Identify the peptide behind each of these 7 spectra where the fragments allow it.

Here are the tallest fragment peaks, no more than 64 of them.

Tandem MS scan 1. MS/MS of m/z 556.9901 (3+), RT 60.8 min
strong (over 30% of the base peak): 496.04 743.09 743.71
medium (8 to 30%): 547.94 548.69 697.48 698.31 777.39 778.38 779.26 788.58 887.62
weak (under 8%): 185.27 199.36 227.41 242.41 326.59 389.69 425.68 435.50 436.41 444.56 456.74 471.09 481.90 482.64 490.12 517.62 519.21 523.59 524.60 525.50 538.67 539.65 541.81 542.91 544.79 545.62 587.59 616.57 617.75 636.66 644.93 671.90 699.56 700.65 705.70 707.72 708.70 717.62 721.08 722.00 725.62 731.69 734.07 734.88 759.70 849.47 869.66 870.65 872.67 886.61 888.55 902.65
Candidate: IAPVHIDSEAISALVK(+6), very weak
Peak assignments: b2 185.27; y4 436.41; b9 2+ 481.90; y14 3+ 496.04; b10 2+ 517.62; y5 523.59; y5 isotope 524.60; y6 636.66; y7 707.72; y7 isotope 708.70; y14 2+ 743.09; y15 2+ 778.38

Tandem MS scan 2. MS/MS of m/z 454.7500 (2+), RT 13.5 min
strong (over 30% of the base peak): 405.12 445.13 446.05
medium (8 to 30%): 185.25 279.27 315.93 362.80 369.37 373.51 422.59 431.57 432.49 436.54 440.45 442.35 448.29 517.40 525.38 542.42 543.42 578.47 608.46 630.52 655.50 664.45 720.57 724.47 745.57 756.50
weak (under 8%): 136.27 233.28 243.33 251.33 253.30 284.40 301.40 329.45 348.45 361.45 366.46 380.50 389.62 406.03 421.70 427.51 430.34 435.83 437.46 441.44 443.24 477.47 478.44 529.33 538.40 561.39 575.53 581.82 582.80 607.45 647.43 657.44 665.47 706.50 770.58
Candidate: YDLHQVK(+6), very strong
Modified residues: a heavy SILAC label on K7
Monoisotopic mass: 907.4859 Da
Peak assignments: a2 251.33; b2 279.27; y5 2+ 315.93; y6 2+ 373.51; y3 380.50; precursor-H2O 2+ 446.05; y4 517.40; b4 529.33; y5 630.52; b5 657.44; y6 745.57; b6 756.50

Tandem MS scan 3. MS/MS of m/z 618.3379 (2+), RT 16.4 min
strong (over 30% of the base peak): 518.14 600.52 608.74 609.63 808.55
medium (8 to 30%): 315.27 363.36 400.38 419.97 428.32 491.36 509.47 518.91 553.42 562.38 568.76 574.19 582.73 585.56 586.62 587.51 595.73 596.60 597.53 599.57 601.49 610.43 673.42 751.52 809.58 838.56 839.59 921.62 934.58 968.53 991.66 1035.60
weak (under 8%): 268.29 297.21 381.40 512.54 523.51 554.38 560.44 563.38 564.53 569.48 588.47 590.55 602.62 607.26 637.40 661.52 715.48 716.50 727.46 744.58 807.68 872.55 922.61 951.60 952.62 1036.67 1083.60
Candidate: VTNIGNQQIDK(+6), very strong
Modified residues: a heavy SILAC label on K11
Monoisotopic mass: 1234.6613 Da
Peak assignments: y2 268.29; b3-H2O 297.21; b3 315.27; y3-H2O 363.36; y3 381.40; a4 400.38; b4 428.32; y4-H2O 491.36; y4 509.47; y9 2+ 518.14; precursor-H2O 2+ 609.63; y5 637.40; b7 727.46; y6 751.52; y7 808.55; y7 isotope 809.58; b8-NH3 838.56; b8-NH3 isotope 839.59; y8 921.62; y8 isotope 922.61; b9-NH3 951.60; b9 968.53; y9 1035.60; y9 isotope 1036.67; b10 1083.60

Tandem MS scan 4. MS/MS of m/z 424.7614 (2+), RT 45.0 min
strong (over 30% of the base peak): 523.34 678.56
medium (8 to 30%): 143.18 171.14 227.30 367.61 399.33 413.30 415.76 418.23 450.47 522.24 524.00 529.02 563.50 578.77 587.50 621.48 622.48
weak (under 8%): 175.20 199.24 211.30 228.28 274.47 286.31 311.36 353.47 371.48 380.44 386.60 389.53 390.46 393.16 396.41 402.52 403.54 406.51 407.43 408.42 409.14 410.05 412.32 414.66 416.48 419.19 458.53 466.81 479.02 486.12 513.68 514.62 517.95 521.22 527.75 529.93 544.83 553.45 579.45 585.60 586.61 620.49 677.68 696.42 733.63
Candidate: GLDIPSIK(+6), very strong
Modified residues: a heavy SILAC label on K8
Monoisotopic mass: 847.5110 Da
Peak assignments: a2 143.18; b2 171.14; b3 286.31; y3 353.47; b4 399.33; precursor-H2O 2+ 415.76; y4 450.47; y5 563.50; y6 678.56; b7 696.42

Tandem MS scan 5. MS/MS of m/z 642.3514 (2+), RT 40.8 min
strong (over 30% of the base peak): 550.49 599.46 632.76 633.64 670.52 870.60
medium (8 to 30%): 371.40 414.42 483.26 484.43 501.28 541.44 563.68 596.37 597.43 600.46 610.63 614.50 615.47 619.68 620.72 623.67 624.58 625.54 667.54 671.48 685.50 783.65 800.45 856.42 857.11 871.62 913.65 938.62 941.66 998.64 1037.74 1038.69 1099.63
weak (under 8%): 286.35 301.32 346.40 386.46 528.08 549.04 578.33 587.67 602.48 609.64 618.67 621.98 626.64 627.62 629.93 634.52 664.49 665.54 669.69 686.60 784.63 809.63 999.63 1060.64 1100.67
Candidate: AITGASLADIM(ox)AK(+6), very strong
Modified residues: oxidation on M11 and a heavy SILAC label on K13
Monoisotopic mass: 1282.6898 Da
Peak assignments: b3 286.35; y3 371.40; a5 386.46; b5 414.42; y4 484.43; b6 501.28; y11 2+ 550.49; b7-H2O 596.37; b7-H2O isotope 597.43; y5 599.46; y5 isotope 600.46; b7 614.50; b7 isotope 615.47; precursor-H2O 2+ 633.64; b8-H2O 667.54; y6 670.52; y6 isotope 671.48; b8 685.50; b8 isotope 686.60; y7 783.65; y7 isotope 784.63; b9 800.45; y8 870.60; y8 isotope 871.62; b10 913.65; y9 941.66; y10 998.64; y10 isotope 999.63; b11 1060.64; y11 1099.63; y11 isotope 1100.67

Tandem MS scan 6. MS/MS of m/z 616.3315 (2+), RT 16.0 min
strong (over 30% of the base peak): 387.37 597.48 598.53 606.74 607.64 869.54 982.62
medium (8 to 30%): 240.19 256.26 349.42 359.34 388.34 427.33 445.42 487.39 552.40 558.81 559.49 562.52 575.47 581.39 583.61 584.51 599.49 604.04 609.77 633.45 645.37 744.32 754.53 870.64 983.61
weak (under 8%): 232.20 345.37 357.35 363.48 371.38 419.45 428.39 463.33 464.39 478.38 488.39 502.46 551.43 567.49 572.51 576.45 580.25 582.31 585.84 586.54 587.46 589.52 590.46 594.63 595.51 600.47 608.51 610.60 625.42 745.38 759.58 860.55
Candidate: DK(+6)LDETGNSLK(+6), very strong
Modified residues: a heavy SILAC label on K2 and a heavy SILAC label on K11
Monoisotopic mass: 1230.6495 Da
Peak assignments: b2-H2O 232.20; b3-H2O 345.37; b3 363.48; b4 478.38; b5-H2O 589.52; precursor-H2O 2+ 607.64; y6 625.42; y7 754.53; y8 869.54; y8 isotope 870.64; y9 982.62; y9 isotope 983.61

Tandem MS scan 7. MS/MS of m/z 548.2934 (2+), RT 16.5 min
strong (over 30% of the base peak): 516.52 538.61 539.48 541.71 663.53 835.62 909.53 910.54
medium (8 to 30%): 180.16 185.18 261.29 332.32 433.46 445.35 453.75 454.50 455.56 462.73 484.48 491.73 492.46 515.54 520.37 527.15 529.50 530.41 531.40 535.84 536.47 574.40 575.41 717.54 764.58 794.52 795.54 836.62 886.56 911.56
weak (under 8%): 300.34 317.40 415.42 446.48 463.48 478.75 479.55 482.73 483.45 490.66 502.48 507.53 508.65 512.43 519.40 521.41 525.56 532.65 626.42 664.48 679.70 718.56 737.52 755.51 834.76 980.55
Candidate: IM(ox)ATPEQVGK(+6), very strong
Modified residues: oxidation on M2 and a heavy SILAC label on K10
Monoisotopic mass: 1094.5737 Da
Peak assignments: b2 261.29; b3 332.32; b4-H2O 415.42; b4 433.46; a5 502.48; b5-H2O 512.43; b5 530.41; b5 isotope 531.40; precursor-H2O 2+ 539.48; y6 663.53; y6 isotope 664.48; y7 764.58; y8 835.62; y8 isotope 836.62; b8 886.56

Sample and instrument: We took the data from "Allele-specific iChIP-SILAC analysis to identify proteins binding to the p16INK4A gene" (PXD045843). Sample source (organism): Homo sapiens. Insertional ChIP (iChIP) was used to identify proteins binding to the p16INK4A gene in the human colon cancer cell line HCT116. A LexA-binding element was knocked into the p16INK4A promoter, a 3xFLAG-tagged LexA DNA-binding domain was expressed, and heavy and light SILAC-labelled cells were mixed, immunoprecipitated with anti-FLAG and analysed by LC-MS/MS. enzyme=trypsin. The mass spectrometer used was LTQ Orbitrap Velos, with CID as the fragmentation method. MS2 resolution: low (0.5 m/z tolerance).